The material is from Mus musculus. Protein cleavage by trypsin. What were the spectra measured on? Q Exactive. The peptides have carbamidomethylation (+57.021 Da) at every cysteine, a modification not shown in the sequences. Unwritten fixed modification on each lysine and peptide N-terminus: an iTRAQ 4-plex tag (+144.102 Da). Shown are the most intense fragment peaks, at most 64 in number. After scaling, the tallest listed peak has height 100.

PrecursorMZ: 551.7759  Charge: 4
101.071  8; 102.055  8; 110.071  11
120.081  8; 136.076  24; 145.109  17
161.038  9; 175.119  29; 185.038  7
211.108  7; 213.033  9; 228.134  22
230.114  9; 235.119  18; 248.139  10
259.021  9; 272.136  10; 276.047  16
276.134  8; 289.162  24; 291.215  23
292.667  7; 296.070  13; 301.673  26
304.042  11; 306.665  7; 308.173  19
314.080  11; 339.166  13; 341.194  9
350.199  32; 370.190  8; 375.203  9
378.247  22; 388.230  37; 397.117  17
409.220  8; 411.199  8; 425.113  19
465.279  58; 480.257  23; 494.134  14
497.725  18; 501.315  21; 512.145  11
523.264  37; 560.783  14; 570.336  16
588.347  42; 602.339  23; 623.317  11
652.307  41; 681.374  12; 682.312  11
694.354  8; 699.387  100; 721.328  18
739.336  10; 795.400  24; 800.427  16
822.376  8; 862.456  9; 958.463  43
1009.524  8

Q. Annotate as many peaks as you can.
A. 291.215 y_1 +K; 378.247 y_2 +S; 465.279 y_3 +S; 602.339 y_4 +H; 301.673 y_4^2; 699.387 y_5 +P; 350.199 y_5^2; 862.456 y_6 +Y; 1009.524 y_7 +F; 308.173 b_1 +Y; 409.220 b_2 +T; 523.264 b_3 +N; 652.307 b_4 +E; 739.336 b_5 +S; 292.667 y_4-H2O^2; 681.374 y_5-H2O; 341.194 y_5-H2O^2; 560.783 y_8-NH3^2; 721.328 b_5-H2O; 822.376 b_6-H2O; 228.134 internal-QV; 230.114 internal-TQ; 235.119 internal-PH; 248.139 internal-QF-CO; 276.134 internal-QF; 375.203 internal-VQF; 101.071 Q immonium; 102.055 E immonium; 110.071 H immonium; 120.081 F immonium; 136.076 Y immonium; 145.109 whole tag

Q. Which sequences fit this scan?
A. YTNESTQVQFYPHSSK
P(correct): 0.99

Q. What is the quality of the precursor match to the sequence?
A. From the calculated m/z, 551.7770, an error of -2.0 ppm follows.

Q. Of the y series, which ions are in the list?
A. y1, y2, y3, y4, y5, y6 and y7.

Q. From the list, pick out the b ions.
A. b1, b2, b3, b4 and b5.

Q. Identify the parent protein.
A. Tektin-4 (Tekt4, Q149S1), residues 231 to 246.